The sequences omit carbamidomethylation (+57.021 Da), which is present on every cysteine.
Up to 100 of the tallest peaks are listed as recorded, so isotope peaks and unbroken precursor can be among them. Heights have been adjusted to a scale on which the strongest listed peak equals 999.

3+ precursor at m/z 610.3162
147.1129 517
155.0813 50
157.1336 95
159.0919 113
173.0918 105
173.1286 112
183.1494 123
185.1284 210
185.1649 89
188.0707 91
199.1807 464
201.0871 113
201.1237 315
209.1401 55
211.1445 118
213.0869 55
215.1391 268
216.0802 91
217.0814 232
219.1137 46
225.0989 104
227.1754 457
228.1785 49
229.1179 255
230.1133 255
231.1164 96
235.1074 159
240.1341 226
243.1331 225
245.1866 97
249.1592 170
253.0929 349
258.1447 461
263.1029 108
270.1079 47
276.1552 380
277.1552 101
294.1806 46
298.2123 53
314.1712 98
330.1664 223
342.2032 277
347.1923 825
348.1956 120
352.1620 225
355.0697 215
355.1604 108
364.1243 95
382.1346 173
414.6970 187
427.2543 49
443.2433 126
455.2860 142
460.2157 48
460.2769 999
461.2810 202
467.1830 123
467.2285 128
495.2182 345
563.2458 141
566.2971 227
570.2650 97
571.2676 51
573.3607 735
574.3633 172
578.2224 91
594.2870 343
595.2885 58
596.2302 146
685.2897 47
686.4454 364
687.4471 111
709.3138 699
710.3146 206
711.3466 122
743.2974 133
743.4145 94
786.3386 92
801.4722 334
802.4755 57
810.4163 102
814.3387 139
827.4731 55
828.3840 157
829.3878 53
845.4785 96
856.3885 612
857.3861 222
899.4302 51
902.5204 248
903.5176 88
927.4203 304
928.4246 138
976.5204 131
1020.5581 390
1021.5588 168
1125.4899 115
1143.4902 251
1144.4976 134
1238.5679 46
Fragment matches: 147.1129 [y1 +K]; 276.1552 [y2 +E]; 347.1923 [y3 +A]; 460.2769 [y4 +L]; 573.3607 [y5 +I]; 686.4454 [y6 +L]; 801.4722 [y7 +D]; 902.5204 [y8 +T]; 243.1331 [b2 +LE]; 495.2182 [b4 +DH]; 594.2870 [b5 +V]; 709.3138 [b6 +D]; 355.1604 [b6^2+]; 856.3885 [b7 +F]; 927.4203 [b8 +A]; 1143.4902 [b10 +TD]; 258.1447 [y2-H2O]; 1125.4899 [b10-H2O]; 563.2458 [b10-H2O^2+]; 1238.5679 [b11-H2O]; 215.1391 [a2]; 330.1664 [a3]; 566.2971 [a5]; 828.3840 [a7]; 899.4302 [a8]; 155.0813 [internal AT-H2O]; 157.1336 [internal LA-CO]; 173.0918 [internal AT]; 185.1284 [internal LA]; 199.1807 [internal LI-CO]; 201.0871 [internal AE]; 201.1237 [internal DL-CO]; 217.0814 [internal TD]; 219.1137 [internal FA]; 225.0989 [internal DH-CO]; 227.1754 [internal LI]; 229.1179 [internal DL]; 235.1074 [internal DF-CO]; 253.0929 [internal DH]; 263.1029 [internal DF]; 298.2123 [internal ILA]; 314.1712 [internal LAE]; 342.2032 [internal DLI]; 352.1620 [internal DHV]; 364.1243 [internal EDH-H2O]; 382.1346 [internal EDH]; 427.2543 [internal ILAE]; 455.2860 [internal DLIL]; 228.1785 [internal LI 13C]; 348.1956 [y3 13C]; 461.2810 [y4 13C]; 574.3633 [y5 13C]; 595.2885 [b5 13C]; 687.4471 [y6 13C]; 710.3146 [b6 13C]; 802.4755 [y7 13C]; 829.3878 [a7 13C]; 857.3861 [b7 13C]; 903.5176 [y8 13C]; 928.4246 [b8 13C]; 1144.4976 [b10 13C]
Best hit: LEDHVDFATDLILAEK (99%)
Modifications: none | Monoisotopic mass: 1827.9254 Da | Measured neutral mass: 1827.927 Da

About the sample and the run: The sample was obtained from Equus caballus. The digest was prepared with trypsin. The fragmentation method was HCD.